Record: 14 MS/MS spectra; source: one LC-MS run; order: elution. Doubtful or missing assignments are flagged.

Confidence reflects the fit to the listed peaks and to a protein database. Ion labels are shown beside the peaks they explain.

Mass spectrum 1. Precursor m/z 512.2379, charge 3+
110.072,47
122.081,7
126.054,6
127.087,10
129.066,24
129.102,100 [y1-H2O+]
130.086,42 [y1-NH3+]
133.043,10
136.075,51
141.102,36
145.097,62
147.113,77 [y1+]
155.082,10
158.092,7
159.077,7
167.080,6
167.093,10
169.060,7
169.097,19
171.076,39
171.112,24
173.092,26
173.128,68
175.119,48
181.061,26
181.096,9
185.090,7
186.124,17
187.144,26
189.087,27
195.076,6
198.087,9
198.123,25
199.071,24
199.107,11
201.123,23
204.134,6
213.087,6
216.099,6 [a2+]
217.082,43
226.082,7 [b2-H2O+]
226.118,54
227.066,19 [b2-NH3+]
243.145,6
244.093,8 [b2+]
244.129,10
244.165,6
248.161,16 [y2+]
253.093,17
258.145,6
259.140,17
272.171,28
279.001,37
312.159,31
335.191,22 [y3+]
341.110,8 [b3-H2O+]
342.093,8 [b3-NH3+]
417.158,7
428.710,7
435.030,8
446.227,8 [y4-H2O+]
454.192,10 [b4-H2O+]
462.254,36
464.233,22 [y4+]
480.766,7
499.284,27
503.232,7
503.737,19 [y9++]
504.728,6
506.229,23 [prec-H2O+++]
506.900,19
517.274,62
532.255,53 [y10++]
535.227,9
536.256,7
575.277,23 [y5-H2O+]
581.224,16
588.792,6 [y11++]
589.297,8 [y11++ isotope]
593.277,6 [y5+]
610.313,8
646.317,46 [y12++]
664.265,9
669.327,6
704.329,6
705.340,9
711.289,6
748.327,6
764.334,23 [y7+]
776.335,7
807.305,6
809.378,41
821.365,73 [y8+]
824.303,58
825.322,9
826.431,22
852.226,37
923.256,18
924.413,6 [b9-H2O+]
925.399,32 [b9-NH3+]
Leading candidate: QDDLGK(+57.02)GGNEESTK
Match confidence: 0.75
Close rivals: none of these (prob. 0.25)
Precursor neutral mass: 1533.692 Da

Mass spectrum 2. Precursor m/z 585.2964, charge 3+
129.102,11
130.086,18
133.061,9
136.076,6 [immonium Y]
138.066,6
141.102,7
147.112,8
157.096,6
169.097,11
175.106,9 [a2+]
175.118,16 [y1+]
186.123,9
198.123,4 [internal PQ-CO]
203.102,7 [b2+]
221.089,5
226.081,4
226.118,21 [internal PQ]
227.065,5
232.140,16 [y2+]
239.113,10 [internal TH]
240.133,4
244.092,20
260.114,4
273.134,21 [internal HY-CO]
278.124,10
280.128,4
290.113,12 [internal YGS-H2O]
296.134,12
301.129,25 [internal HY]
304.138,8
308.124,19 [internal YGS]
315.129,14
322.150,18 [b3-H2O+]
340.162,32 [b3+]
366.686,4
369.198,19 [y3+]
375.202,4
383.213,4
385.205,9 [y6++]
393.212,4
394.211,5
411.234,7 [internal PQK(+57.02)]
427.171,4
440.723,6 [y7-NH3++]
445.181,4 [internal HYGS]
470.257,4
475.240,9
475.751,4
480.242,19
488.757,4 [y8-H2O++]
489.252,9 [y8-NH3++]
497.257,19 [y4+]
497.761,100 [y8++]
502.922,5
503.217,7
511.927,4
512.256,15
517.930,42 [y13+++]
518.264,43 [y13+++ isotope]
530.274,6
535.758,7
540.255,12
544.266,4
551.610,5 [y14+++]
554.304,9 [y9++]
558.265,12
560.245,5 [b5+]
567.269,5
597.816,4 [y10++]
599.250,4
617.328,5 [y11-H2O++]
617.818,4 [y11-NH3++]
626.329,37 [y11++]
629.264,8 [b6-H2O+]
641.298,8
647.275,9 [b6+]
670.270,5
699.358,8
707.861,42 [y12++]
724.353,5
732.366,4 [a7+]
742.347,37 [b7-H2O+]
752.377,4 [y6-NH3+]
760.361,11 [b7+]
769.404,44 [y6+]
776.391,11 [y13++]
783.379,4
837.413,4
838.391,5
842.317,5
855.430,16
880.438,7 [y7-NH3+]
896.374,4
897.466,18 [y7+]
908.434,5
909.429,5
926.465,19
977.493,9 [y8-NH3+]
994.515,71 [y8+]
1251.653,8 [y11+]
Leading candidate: TTHYGSLPQK(+57.02)SQHGR
Match confidence: 0.70
Close rivals: none of these (prob. 0.30)
Precursor neutral mass: 1752.867 Da

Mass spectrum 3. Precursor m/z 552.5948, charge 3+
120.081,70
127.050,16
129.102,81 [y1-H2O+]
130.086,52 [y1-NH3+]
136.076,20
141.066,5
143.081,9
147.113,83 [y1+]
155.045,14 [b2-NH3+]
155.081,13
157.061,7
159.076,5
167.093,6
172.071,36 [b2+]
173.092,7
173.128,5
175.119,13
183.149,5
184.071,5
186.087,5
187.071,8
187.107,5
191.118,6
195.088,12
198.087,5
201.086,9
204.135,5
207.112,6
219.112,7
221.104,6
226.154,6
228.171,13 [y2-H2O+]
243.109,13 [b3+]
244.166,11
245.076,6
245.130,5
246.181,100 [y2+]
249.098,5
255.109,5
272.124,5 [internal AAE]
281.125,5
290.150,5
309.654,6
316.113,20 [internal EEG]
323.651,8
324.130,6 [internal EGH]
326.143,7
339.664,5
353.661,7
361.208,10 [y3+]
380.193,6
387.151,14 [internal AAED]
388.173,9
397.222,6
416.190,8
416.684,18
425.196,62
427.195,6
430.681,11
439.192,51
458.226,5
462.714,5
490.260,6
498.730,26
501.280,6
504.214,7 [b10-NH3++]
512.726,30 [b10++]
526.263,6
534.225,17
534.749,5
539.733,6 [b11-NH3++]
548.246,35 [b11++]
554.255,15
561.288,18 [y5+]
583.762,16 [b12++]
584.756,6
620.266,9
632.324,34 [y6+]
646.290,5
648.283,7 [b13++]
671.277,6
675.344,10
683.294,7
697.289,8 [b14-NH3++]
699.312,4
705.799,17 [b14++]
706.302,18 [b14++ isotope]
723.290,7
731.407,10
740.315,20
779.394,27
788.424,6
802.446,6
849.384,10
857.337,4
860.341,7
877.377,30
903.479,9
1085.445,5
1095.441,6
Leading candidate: GNAMVEEGHVAAEDVK
Match confidence: 0.75
Close rivals: none of these (prob. 0.25)
Precursor neutral mass: 1654.763 Da

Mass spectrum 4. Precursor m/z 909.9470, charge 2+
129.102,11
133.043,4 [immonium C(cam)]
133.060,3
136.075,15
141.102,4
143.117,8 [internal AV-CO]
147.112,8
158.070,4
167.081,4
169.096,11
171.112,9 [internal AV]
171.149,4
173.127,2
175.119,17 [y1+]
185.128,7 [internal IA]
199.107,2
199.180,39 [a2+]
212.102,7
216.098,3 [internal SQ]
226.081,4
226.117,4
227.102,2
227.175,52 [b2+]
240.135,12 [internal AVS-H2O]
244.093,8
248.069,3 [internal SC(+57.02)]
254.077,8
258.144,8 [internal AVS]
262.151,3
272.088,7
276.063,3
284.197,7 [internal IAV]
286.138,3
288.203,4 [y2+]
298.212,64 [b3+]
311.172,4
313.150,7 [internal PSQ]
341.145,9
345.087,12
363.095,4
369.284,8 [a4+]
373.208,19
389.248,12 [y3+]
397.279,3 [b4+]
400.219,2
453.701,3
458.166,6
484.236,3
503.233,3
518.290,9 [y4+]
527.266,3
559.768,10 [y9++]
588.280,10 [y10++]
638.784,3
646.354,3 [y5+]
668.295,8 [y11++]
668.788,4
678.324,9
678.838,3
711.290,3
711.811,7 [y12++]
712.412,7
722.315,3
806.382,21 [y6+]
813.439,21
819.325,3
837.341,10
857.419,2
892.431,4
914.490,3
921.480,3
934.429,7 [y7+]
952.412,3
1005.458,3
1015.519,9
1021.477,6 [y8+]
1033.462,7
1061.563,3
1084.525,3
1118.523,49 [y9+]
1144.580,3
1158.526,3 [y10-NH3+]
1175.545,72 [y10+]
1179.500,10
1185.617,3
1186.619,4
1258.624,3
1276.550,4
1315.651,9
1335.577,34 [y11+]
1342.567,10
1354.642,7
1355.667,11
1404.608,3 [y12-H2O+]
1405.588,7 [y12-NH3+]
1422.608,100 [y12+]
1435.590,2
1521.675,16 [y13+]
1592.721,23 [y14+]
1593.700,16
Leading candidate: IIAVSC(+57.02)GPSQC(+57.02)QETIR
Match confidence: 0.99
Close rivals: none found
Modified residues: carbamidomethylation on C6 and carbamidomethylation on C11
Precursor mass error: +1.7 ppm
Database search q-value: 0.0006
Precursor neutral mass: 1817.879 Da
Residues the ladder does not order: none

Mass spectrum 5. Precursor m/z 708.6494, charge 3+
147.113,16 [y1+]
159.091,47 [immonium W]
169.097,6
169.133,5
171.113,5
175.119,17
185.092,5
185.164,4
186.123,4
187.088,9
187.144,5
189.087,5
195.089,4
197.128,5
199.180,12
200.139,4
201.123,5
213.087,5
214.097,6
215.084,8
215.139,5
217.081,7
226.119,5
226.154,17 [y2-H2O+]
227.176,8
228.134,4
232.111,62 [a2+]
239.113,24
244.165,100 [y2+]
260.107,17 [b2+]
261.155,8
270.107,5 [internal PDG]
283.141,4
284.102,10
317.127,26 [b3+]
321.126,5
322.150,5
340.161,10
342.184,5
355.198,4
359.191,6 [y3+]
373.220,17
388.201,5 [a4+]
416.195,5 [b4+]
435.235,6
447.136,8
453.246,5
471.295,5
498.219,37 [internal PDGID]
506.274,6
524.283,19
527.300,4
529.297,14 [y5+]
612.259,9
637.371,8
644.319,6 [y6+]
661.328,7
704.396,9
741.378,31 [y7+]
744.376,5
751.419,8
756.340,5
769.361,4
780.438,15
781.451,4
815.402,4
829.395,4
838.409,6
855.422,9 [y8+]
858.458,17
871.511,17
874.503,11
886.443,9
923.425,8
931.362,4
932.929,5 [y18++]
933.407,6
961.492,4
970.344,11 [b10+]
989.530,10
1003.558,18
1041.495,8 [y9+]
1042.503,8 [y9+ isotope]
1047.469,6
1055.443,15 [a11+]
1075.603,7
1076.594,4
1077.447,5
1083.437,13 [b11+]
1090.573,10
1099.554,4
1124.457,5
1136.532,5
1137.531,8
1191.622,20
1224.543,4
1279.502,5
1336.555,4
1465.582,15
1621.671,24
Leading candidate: C(+57.02)VGVGESDGSIWNPDGIDPK with a sodium ion in place of a proton (+21.982 Da); the site is not settled
Match confidence: 0.90
Close rivals: none found
Precursor neutral mass: 2122.926 Da

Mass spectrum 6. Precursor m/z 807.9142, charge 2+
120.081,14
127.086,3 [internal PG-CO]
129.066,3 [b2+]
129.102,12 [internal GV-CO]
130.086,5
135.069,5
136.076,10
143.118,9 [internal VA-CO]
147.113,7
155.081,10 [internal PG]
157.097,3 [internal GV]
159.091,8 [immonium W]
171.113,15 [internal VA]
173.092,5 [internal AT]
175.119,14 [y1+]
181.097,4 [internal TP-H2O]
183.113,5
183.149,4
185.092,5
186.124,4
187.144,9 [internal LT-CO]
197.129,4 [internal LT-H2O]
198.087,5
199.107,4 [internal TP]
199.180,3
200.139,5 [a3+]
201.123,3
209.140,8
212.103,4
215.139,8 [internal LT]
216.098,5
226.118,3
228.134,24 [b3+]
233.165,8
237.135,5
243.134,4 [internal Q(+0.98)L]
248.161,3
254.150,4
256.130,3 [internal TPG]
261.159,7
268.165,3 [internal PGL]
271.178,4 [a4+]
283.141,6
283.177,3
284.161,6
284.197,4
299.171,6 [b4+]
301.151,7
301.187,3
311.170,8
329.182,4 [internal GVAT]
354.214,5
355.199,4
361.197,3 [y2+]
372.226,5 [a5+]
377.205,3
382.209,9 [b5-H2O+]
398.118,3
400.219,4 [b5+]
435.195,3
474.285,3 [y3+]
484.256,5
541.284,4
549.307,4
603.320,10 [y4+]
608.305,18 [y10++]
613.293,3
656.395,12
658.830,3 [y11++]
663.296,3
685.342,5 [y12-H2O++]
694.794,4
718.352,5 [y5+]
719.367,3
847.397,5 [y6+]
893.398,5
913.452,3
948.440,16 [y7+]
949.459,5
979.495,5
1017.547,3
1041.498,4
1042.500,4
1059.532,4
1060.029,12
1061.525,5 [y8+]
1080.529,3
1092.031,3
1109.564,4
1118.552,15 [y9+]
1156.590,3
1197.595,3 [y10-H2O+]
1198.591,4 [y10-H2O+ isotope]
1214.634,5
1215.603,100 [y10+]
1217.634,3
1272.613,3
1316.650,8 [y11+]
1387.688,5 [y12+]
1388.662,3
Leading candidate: AGVATPGLTEDQ(+0.98)LWR
Match confidence: 0.99
Close rivals: none found
Modified residues: deamidation on Q12
Precursor mass error: +5.5 ppm
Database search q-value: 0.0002
Precursor neutral mass: 1613.814 Da
Residues the ladder does not order: A1-G2

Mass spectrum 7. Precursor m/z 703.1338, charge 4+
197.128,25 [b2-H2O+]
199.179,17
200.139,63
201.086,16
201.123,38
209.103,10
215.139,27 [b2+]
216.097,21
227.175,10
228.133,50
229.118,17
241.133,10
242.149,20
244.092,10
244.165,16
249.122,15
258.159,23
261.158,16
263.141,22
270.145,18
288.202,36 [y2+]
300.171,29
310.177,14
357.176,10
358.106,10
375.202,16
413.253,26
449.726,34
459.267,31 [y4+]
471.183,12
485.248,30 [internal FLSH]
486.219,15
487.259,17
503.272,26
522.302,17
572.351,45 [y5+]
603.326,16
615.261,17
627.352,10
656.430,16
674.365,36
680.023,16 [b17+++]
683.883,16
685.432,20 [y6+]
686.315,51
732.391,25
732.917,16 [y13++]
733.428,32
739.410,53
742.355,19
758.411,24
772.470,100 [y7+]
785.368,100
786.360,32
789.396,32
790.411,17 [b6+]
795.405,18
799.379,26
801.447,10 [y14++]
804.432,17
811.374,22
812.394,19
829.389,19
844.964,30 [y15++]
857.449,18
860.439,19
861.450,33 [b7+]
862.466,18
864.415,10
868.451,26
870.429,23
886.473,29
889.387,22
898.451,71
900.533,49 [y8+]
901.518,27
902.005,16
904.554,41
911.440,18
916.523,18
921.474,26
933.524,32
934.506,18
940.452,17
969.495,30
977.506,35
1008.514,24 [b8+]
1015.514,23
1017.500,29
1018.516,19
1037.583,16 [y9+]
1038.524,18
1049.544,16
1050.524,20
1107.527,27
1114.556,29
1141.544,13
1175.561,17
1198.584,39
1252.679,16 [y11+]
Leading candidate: ITK(+57.02)FENAFLSHVISQHQSLLGNIR
Match confidence: 0.45
Close rivals: (+57.02)-ITKFENAFLSHVISQHQSLLGNIR (prob. 0.15); ITKFE(+57.02)NAFLSHVISQHQSLLGNIR (prob. 0.10); none of these (prob. 0.30)
The doubt is over which residue is modified.
Precursor neutral mass: 2808.506 Da

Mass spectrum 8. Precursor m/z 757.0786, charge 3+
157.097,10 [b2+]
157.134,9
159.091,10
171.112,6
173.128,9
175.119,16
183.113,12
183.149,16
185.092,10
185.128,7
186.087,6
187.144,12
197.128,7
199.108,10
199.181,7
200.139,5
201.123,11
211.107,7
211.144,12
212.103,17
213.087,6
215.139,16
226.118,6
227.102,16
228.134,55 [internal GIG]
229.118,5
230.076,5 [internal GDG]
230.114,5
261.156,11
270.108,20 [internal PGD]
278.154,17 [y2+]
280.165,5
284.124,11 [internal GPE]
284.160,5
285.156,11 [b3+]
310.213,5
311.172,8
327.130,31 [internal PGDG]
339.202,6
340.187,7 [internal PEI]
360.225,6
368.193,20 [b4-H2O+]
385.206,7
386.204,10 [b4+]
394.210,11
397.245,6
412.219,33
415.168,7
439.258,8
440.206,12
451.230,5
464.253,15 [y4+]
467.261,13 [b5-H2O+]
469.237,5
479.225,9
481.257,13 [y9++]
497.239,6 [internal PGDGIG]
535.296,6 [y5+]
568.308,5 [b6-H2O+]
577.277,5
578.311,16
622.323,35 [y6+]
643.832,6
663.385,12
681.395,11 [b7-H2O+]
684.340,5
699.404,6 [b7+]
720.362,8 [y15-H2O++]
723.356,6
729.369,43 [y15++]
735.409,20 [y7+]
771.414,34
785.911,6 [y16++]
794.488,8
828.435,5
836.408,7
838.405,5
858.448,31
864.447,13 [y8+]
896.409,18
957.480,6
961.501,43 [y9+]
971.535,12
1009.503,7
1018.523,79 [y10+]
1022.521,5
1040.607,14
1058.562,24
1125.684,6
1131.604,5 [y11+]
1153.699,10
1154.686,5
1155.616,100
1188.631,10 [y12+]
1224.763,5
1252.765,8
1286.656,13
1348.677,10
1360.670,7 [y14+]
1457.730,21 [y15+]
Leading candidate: GVQTVTLIPGDGIGPEISASVMK
Match confidence: 0.99
Close rivals: none found
Modified residues: none
Precursor mass error: +4.6 ppm
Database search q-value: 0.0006
Precursor neutral mass: 2268.214 Da
Residues the ladder does not order: G1-V2, V5-L7, G10-D11, S20-V21, M22-K23

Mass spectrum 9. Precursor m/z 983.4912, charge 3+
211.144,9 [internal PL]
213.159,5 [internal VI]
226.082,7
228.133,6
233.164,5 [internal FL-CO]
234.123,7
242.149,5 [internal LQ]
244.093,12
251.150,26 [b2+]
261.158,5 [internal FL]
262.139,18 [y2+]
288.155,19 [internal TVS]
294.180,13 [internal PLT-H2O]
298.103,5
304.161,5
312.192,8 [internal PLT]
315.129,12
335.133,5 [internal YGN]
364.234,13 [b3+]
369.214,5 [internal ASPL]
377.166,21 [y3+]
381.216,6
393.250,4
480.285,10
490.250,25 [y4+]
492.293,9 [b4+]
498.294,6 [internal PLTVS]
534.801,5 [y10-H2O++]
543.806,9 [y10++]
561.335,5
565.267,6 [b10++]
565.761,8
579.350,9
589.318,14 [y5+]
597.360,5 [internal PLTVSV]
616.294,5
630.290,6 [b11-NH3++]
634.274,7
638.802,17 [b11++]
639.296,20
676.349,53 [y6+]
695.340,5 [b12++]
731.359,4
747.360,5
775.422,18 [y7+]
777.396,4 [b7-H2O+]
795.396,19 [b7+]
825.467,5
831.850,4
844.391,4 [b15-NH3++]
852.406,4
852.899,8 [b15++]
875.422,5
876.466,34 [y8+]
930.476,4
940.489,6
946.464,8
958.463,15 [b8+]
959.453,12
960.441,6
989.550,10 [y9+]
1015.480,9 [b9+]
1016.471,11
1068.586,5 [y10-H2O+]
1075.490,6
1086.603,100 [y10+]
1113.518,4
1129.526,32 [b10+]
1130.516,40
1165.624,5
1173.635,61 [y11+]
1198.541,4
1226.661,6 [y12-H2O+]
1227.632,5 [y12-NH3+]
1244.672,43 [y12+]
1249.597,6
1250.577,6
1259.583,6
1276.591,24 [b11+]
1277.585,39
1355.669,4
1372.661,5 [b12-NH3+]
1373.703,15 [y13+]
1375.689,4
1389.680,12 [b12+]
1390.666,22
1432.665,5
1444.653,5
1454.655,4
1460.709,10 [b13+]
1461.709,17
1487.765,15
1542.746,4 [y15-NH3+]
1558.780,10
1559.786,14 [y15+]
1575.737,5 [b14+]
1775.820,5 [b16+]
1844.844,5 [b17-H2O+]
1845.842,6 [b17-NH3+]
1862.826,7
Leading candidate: LHLQSTDYGNFLAN(+0.98)EASPLTVSVIDDK
Match confidence: 0.15
Close rivals: LHLQSTDYGN(+0.98)FLANEASPLTVSVIDDK (prob. 0.10); none of these (prob. 0.75)
The doubt is over which residue is modified.
Precursor neutral mass: 2947.452 Da

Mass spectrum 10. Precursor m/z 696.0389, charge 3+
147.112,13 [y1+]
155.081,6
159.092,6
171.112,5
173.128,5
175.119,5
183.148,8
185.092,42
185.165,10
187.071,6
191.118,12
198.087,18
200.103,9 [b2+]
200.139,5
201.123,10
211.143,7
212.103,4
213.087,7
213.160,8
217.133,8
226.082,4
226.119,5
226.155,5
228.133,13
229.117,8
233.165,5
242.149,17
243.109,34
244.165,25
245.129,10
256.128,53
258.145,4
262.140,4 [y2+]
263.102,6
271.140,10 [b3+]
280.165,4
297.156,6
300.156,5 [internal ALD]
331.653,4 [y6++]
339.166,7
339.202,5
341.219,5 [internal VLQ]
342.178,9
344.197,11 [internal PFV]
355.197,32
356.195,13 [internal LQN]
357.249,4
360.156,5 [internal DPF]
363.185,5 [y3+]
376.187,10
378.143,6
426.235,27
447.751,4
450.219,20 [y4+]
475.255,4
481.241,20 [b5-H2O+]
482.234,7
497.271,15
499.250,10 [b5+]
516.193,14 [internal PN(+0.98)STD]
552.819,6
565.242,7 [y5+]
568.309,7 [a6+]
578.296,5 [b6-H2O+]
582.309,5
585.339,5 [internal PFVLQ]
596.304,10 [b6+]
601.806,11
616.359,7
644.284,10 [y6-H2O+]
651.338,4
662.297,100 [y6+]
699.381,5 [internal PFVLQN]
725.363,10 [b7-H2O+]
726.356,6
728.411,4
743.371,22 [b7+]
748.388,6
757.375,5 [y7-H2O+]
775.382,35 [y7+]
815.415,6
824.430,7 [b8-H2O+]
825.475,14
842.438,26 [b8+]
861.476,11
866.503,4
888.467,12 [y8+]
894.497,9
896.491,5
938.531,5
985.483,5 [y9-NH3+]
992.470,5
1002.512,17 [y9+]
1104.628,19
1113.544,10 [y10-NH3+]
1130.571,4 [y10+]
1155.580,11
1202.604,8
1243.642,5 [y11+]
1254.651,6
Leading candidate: QAALDPFVLQNLLPN(+0.98)STDK selected as M+1
Match confidence: 0.90
Close rivals: none found
Modified residues: deamidation on N15
Precursor neutral mass: 2085.095 Da (M+1 peak)
Residues the ladder does not order: Q1-A2, L4-D5

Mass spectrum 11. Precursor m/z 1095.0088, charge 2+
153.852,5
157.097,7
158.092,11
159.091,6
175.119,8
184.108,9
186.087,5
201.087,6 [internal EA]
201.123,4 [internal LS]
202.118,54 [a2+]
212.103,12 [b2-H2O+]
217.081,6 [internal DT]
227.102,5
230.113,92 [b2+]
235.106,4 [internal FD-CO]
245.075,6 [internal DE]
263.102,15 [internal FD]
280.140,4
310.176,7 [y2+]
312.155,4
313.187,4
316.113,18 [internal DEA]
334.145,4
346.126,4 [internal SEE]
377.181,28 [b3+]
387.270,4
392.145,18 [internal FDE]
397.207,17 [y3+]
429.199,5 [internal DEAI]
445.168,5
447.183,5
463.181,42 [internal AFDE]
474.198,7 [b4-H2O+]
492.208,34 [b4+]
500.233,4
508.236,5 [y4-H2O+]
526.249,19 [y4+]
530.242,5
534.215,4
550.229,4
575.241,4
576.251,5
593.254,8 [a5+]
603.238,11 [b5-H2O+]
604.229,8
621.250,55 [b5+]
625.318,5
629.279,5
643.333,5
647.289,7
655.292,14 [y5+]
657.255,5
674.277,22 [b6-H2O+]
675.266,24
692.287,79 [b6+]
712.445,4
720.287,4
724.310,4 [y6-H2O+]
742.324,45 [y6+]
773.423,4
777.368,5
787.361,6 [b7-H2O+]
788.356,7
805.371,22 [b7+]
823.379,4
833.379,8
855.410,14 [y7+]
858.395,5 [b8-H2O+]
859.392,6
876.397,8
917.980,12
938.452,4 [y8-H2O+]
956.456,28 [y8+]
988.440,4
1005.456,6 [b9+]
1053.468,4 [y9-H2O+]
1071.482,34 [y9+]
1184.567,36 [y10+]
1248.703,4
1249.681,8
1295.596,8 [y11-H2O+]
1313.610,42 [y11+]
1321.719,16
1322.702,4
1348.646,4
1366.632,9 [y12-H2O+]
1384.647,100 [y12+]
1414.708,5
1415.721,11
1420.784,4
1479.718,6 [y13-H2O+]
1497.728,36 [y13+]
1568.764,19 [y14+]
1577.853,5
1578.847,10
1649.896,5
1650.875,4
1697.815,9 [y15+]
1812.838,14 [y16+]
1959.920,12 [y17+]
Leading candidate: (+57.02)-TAFDEAIAELDTLSEESYK
Match confidence: 0.30
Close rivals: none of these (prob. 0.70)
Precursor neutral mass: 2188.003 Da

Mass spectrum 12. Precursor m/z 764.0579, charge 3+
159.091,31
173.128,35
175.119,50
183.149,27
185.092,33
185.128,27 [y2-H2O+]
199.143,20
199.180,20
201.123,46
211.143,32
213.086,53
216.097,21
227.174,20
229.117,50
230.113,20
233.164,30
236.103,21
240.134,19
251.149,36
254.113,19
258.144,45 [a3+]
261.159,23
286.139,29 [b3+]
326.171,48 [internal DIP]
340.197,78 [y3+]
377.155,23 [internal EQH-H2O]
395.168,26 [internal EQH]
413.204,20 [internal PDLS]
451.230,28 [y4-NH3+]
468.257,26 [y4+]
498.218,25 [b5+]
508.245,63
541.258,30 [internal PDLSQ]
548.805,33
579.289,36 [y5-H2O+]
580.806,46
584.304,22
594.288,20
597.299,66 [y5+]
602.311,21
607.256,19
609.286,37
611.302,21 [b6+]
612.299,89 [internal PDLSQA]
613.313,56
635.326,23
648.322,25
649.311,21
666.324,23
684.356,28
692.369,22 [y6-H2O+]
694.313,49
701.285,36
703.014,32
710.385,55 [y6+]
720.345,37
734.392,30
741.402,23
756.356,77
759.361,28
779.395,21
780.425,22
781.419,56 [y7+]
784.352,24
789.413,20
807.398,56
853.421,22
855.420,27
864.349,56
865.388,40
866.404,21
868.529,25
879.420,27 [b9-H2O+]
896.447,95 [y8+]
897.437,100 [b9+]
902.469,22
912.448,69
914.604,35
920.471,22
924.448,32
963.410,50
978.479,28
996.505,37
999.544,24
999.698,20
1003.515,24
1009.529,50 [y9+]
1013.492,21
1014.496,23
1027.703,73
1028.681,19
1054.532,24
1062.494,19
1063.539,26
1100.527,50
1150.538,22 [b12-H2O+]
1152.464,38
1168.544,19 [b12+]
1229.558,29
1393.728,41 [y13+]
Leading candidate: GDIPDLSQAPSSLLDALEQHLA
Match confidence: 0.99
Close rivals: none found
Modified residues: none
Precursor mass error: +1.3 ppm
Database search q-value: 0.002
Precursor neutral mass: 2289.152 Da
Residues the ladder does not order: G1-I3, P4-D5, S7-A9, P10-S12, H20-A22

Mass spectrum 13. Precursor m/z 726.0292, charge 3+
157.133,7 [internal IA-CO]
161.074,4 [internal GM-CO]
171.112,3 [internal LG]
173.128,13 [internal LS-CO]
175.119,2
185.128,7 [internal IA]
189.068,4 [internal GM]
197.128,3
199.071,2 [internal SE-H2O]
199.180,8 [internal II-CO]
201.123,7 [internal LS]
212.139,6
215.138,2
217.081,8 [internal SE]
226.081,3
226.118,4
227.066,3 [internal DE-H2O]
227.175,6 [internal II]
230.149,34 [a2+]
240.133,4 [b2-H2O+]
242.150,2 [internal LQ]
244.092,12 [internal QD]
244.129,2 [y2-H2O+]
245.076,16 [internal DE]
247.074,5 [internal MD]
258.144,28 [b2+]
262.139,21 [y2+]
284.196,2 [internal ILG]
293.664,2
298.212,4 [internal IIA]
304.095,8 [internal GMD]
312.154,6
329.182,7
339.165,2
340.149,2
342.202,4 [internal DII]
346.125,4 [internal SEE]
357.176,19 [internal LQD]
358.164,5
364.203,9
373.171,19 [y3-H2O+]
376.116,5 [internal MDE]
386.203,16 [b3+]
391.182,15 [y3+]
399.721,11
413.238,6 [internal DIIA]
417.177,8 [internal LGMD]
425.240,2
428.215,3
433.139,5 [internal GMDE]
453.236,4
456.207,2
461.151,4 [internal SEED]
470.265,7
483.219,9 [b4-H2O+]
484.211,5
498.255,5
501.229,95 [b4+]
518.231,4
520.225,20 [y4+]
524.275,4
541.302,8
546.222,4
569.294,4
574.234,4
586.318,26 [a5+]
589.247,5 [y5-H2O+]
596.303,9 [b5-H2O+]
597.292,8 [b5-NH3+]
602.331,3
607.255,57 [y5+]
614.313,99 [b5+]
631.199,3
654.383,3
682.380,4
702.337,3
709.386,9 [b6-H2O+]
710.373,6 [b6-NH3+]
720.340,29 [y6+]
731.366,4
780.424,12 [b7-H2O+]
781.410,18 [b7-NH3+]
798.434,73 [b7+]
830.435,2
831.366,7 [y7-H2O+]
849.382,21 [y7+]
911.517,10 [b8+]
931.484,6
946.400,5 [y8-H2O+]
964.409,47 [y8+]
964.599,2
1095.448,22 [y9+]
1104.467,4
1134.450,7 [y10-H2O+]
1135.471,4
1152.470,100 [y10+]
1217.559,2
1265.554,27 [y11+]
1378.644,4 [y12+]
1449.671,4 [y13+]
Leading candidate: (+57.02)-SLQDIIAILGMDELSEEDK
Match confidence: 0.70
Close rivals: none of these (prob. 0.30)
Precursor neutral mass: 2175.066 Da

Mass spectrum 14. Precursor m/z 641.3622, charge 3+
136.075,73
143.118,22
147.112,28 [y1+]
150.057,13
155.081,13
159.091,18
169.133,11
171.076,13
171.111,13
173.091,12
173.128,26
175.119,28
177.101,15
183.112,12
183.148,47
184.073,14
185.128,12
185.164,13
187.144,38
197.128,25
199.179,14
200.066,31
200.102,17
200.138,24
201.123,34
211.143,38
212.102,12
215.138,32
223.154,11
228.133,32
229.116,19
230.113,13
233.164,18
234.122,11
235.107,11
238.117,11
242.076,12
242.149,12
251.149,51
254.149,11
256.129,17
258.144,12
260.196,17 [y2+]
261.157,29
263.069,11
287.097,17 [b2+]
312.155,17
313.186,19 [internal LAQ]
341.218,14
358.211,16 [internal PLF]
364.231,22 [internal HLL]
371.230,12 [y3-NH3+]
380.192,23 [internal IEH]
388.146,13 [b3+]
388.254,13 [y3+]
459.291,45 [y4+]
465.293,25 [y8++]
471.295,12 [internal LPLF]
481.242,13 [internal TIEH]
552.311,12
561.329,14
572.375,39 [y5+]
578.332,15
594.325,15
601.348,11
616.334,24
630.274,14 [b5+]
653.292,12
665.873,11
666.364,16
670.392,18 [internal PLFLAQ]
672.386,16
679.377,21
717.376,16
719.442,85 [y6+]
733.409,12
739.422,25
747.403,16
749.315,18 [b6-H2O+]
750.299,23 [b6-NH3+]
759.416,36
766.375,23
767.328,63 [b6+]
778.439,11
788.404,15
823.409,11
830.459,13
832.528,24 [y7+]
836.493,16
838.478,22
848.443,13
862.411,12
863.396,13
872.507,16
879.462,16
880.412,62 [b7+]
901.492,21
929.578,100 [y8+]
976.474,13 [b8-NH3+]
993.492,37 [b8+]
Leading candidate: (+57.02)-DNTIEHLLPLFLAQLK
Match confidence: 0.70
Close rivals: none of these (prob. 0.30)
Precursor neutral mass: 1921.065 Da

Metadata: The sample under study is from Mus musculus. The sample: genotype: wild type. Digestion enzyme: trypsin. Which instrument and fragmentation? Q Exactive Plus and HCD.